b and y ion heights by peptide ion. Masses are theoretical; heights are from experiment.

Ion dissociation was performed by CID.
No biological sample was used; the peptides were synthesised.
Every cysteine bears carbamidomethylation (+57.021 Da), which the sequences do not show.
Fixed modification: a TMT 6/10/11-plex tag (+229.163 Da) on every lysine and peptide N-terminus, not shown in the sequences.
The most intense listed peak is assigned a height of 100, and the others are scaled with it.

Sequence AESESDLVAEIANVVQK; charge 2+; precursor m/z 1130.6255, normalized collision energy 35
(376.276 13) = y1+
(430.250 8) = b2+
(504.334 20) = y2+
(517.282 4) = b3+
(603.403 25) = y3+
(646.325 15) = b4+
(702.471 10) = y4+
(733.357 7) = b5+
(816.514 22) = y5+
(848.383 100) = b6+
(887.551 47) = y6+
(961.468 52) = b7+
(1000.635 30) = y7+
(1060.536 71) = b8+
(1131.573 4) = b9+
(1200.715 60) = y9+
(1260.616 38) = b10+
(1299.783 21) = y10+
(1373.700 24) = b11+
(1412.867 43) = y11+
(1444.737 16) = b12+
(1527.894 5) = y12+
(1558.780 11) = b13+
(1614.926 10) = y13+
(1657.848 13) = b14+
(1743.969 2) = y14+
(1756.917 8) = b15+
(1831.001 6) = y15+
(1884.975 5) = b16+
(1960.044 2) = y16+

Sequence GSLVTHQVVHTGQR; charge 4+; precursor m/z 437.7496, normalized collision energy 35
(175.119 11) = y1+
(231.127 4) = y4++
(266.152 4) = y7+++
(299.656 11) = y5++
(303.178 4) = y2+
(349.191 19) = y6++
(354.525 26) = y9+++
(360.199 26) = y3+
(374.224 15) = b2+
(388.207 44) = y10+++
(398.725 22) = y7++
(412.745 48) = b6++
(421.230 78) = y11+++
(458.925 19) = y12+++
(461.247 67) = y4+
(462.754 41) = y8++
(463.600 33) = b11+++
(476.774 44) = b7++
(482.607 22) = b12+++
(487.308 100) = b3+
(487.936 37) = y13+++
(525.293 19) = b13+++
(526.309 89) = b8++
(531.284 78) = y9++
(575.843 74) = b9++
(581.807 37) = y10++
(586.376 67) = b4+
(598.306 19) = y5+
(631.342 7) = y11++
(644.372 11) = b10++
(687.424 30) = b5+
(697.374 7) = y6+
(796.442 7) = y7+

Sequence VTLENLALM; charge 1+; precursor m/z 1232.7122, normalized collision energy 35
(430.286 3) = b2+
(543.370 5) = b3+
(672.413 15) = b4+
(786.456 27) = b5+
(899.540 54) = b6+
(970.577 99) = b7+
(1083.661 100) = b8+

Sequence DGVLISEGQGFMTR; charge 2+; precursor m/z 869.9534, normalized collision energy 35
(345.197 57) = b1+
(402.219 7) = b2+
(407.207 2) = y3+
(501.287 15) = b3+
(554.276 1) = y4+
(611.297 5) = y5+
(614.371 22) = b4+
(727.455 23) = b5+
(739.356 3) = y6+
(796.377 34) = y7+
(814.487 7) = b6+
(925.420 9) = y8+
(943.530 17) = b7+
(1000.551 3) = b8+
(1012.452 30) = y9+
(1125.536 16) = y10+
(1128.610 6) = b9+
(1185.631 4) = b10+
(1238.620 17) = y11+
(1332.700 5) = b11+
(1337.688 2) = y12+
(1394.710 100) = y13+
(1463.740 3) = b12+
(1564.788 3) = b13+

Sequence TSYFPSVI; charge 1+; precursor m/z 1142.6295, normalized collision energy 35
(331.218 2) = b1+
(415.255 2) = y4+
(418.250 8) = b2+
(562.324 2) = y5+
(581.313 40) = b3+
(728.382 100) = b4+
(825.434 5) = b5+
(912.466 20) = b6+
(1011.535 53) = b7+

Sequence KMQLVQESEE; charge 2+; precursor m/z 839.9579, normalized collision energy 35
(529.843 34) = b5++
(587.428 11) = b1+
(593.873 71) = b6++
(621.236 6) = y5+
(658.394 100) = b7++
(701.910 69) = b8++
(718.469 10) = b2+
(720.305 3) = y6+
(766.431 74) = b9++
(846.527 7) = b3+
(959.611 23) = b4+
(961.447 1) = y8+
(1058.680 44) = b5+
(1186.738 10) = b6+
(1315.781 4) = b7+

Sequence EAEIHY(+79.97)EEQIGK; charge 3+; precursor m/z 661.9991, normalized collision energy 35
(359.213 3) = b1+
(376.276 9) = y1+
(405.221 27) = b5++
(430.250 2) = b2+
(433.297 94) = y2+
(526.736 50) = b6++
(546.381 40) = y3+
(559.292 28) = b3+
(591.258 59) = b7++
(672.377 22) = b4+
(674.440 18) = y4+
(713.352 11) = y9++
(719.808 100) = b9++
(776.350 52) = b10++
(777.874 10) = y10++
(803.482 14) = y5+
(804.861 11) = b11++
(809.435 15) = b5+
(813.392 2) = y11++
(932.525 12) = y6+
(1052.465 2) = b6+
(1175.555 6) = y7+
(1181.508 1) = b7+
(1310.550 2) = b8+

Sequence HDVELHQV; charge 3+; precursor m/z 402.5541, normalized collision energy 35
(184.118 10) = b1++
(241.632 51) = b2++
(246.145 9) = y2+
(291.166 59) = b3++
(355.687 46) = b4++
(362.703 10) = y6++
(367.229 36) = b1+
(383.204 9) = y3+
(412.229 7) = b5++
(480.759 100) = b6++
(482.256 59) = b2+
(496.288 27) = y4+
(544.788 11) = b7++
(581.324 9) = b3+
(625.330 66) = y5+
(710.367 6) = b4+
(724.399 7) = y6+
(823.451 23) = b5+

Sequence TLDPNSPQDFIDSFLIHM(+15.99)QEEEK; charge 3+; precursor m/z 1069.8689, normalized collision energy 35
(331.218 4) = b1+
(376.276 13) = y1+
(444.302 9) = b2+
(505.318 8) = y2+
(559.329 100) = b3+
(588.282 17) = y7++
(634.361 13) = y3+
(644.824 4) = y8++
(656.382 3) = b4+
(701.366 3) = y9++
(763.404 15) = y4+
(770.425 14) = b5+
(774.900 3) = y10++
(818.416 21) = y11++
(857.457 37) = b6+
(875.930 9) = y12++
(891.462 23) = y5+
(932.472 5) = y13++
(954.509 4) = b7+
(1006.006 16) = y14++
(1038.497 67) = y6+
(1082.568 7) = b8+
(1085.555 18) = b17++
(1127.549 8) = y16++
(1159.072 6) = b18++
(1175.556 39) = y7+
(1197.595 24) = b9+
(1219.591 5) = y18++
(1223.102 5) = b19++
(1276.612 3) = y19++
(1287.623 6) = b20++
(1288.641 17) = y8+
(1325.139 72) = y20++
(1344.663 10) = b10+
(1352.144 4) = b21++
(1382.652 4) = y21++
(1401.724 6) = y9+
(1416.665 10) = b22++
(1439.194 2) = y22++
(1457.747 11) = b11+
(1548.793 2) = y10+
(1572.774 20) = b12+
(1635.825 5) = y11+
(1659.806 2) = b13+
(1750.852 3) = y12+
(1806.875 2) = b14+
(1919.959 5) = b15+